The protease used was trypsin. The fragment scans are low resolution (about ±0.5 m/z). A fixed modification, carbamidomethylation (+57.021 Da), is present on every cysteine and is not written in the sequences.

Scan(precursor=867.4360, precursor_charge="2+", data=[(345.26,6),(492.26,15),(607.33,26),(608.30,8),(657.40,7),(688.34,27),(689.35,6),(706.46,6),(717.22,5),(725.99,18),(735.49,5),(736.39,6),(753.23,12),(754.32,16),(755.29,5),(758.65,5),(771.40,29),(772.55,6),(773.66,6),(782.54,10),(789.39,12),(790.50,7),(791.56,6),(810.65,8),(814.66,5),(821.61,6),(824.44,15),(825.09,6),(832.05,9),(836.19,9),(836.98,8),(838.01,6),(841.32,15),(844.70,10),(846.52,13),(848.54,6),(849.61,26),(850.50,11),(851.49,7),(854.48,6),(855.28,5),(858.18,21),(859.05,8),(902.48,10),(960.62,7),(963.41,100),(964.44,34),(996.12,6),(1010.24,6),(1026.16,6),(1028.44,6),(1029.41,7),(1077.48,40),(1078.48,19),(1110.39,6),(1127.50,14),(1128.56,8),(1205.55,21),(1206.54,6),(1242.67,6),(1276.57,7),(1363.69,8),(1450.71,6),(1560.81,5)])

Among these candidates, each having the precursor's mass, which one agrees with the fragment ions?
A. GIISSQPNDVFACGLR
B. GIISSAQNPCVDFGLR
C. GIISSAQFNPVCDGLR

Option B: GIISSAQNPCVDFGLR. The b and y ion matches total 6 for A, 17 for B and 9 for C.

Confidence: confident
Ion assignments: y3 (345.26), y4 (492.26), y5 (607.33), y6 (706.46), y8 (963.41), y9 (1077.48), y10 (1205.55), y11 (1276.57), y12 (1363.69), y13 (1450.71), y13²⁺ (725.99), y14²⁺ (782.54), b7 (657.40), b8 (771.40), b10 (1028.44), b11 (1127.50), b12 (1242.67), y6-H2O (688.34), b8-NH3 (754.32), p-H2O²⁺ (858.18), y5 iso1 (608.30), b8-NH3 iso1 (755.29), b8 iso1 (772.55), y8 iso1 (964.44), y9 iso1 (1078.48), b11 iso1 (1128.56), y10 iso1 (1206.54)